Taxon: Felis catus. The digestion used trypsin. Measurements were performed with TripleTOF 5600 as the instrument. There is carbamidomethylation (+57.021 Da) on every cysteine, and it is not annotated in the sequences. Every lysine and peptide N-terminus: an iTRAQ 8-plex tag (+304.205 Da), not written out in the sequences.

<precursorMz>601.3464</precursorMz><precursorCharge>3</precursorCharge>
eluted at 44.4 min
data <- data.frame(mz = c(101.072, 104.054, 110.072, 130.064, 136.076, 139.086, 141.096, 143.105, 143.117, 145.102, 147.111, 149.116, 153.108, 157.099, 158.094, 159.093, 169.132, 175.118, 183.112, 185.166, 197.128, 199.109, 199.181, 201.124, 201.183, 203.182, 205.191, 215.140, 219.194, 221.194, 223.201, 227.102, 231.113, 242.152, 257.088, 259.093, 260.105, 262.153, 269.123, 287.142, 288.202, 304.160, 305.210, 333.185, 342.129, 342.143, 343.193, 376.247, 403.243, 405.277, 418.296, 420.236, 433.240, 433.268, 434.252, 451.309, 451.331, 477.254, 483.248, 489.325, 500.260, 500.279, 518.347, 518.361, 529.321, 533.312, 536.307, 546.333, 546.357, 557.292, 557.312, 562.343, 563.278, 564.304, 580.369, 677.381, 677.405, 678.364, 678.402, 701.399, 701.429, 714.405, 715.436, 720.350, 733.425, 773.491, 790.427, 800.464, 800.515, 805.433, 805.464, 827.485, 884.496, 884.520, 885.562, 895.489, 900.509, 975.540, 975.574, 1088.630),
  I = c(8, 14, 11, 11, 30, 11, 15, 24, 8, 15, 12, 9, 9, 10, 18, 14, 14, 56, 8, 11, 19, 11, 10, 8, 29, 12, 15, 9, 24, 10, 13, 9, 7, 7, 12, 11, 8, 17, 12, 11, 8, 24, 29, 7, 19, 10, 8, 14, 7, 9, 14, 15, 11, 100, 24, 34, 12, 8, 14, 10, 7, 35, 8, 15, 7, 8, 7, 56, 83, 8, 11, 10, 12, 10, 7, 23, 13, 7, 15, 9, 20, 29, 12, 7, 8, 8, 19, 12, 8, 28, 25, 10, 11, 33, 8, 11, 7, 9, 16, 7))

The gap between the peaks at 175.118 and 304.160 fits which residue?
A residue mass of 129.043, that of glutamate (E), matches the observed gap of 129.042.

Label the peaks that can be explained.
175.118: y1 +R, 304.160: y2 +E, 500.279: y4 +PV, 714.405: y6 +LT, 827.485: y7 +L, 884.520: y8 +G, 433.268: b1 +Q, 546.357: b2 +L, 677.405: b3 +M, 805.464: b4 +Q, 975.574: b6 +LG, 1088.630: b7 +L, 158.094: y1-NH3, 483.248: y4-NH3, 434.252: y8-NH3^2, 529.321: b2-NH3, 900.509: b5-H2O, 405.277: a1, 518.361: a2, 104.054: Imm-M, 305.210: whole tag

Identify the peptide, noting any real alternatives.
QLMQLGLLTPVER
Chance of being right: 0.90